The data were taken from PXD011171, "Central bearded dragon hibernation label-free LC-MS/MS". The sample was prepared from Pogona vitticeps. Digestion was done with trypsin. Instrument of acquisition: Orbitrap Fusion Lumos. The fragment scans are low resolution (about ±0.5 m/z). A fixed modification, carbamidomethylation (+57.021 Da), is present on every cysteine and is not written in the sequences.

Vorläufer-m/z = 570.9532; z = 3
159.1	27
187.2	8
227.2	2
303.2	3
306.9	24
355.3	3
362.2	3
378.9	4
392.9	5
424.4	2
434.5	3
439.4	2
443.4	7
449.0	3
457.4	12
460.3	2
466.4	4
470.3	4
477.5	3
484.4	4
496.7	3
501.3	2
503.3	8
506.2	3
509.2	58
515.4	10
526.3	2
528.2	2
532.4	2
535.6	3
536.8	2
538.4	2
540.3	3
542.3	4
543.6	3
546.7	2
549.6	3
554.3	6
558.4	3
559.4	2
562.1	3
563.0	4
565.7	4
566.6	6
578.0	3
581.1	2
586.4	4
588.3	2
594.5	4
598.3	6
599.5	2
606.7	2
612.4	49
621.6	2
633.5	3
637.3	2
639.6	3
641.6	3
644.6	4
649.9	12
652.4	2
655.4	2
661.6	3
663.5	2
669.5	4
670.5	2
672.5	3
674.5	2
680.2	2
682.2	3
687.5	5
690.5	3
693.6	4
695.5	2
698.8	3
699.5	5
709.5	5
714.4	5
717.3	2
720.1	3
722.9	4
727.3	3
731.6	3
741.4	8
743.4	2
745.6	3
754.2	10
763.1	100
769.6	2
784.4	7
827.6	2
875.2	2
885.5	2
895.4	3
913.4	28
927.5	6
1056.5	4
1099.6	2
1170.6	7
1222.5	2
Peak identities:
y2 +RK 303.2
y4 +PD 515.4
y5 +P 612.4
y5²⁺ 306.9
y6 +E 741.4
y7 +W 927.5
y8 +E 1056.5
y9 +N 1170.6
y10²⁺ +K 649.9
y11²⁺ +E 714.4
y12²⁺ +P 763.1
y12³⁺ 509.2
b2 +SV 187.2
b6 655.4
b7 +E 784.4
b9 +WE 1099.6
y12-H2O²⁺ 754.2
b6-H2O 637.3
y12-H2O³⁺ or y12-NH3³⁺ 503.3
imm W 159.1
Proposed peptide: SVPEKNEWEPPDRK [near certain, 99%]
PTMs: none | Monoisotopic mass: 1709.8373 Da | Precursor mass error: +0.3 ppm | Bonds covered: 10 of 13 | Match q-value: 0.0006 | Source protein: Sorbin and SH3 domain-containing protein 2 isoform X1 (SORBS2, A0ABM5GIG9) | Species: Pogona vitticeps | Residues the ladder does not order: S1-V2, P11-D12, R13-K14